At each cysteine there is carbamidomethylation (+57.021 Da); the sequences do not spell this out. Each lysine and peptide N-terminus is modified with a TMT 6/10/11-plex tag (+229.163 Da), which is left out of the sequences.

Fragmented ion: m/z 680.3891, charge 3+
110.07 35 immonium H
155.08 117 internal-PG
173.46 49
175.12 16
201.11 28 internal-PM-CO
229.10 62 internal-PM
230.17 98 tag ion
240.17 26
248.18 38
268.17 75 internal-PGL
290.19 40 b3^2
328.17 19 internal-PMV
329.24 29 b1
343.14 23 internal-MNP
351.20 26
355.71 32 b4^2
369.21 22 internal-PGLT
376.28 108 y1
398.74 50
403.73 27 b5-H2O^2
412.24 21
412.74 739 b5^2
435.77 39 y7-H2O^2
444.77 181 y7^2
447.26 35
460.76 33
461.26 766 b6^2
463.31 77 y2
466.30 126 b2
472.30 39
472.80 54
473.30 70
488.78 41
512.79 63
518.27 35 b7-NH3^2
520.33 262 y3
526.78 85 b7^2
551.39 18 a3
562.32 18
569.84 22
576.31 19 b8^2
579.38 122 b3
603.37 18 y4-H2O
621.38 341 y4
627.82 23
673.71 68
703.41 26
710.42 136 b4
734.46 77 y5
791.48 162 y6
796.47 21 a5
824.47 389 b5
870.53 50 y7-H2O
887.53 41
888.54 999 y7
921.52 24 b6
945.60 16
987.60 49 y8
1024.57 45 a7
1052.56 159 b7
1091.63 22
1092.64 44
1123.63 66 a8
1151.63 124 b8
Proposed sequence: VHLMNPMVPGLTGSK - near certain, 99%
Modified residues: only the fixed ones
Molecular formula: C85[13C]8H157N21[15N]2O23S2
Calculated monoisotopic mass: 2038.1473 Da
Mass error: -0.9 ppm
Bonds covered: 14 of 14
Protein match: Tyrosine--tRNA ligase, cytoplasmic (YARS1, P54577)
Position in protein: 208-222
Taxon: Homo sapiens
Stretches of unproven order: none

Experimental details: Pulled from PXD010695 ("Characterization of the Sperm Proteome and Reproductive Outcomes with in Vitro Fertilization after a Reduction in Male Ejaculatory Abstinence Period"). The sample is from Homo sapiens. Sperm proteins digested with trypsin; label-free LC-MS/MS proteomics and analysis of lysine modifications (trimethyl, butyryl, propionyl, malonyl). Digestion enzyme: trypsin. The instrument in this experiment was Orbitrap Fusion; ions were fragmented by HCD.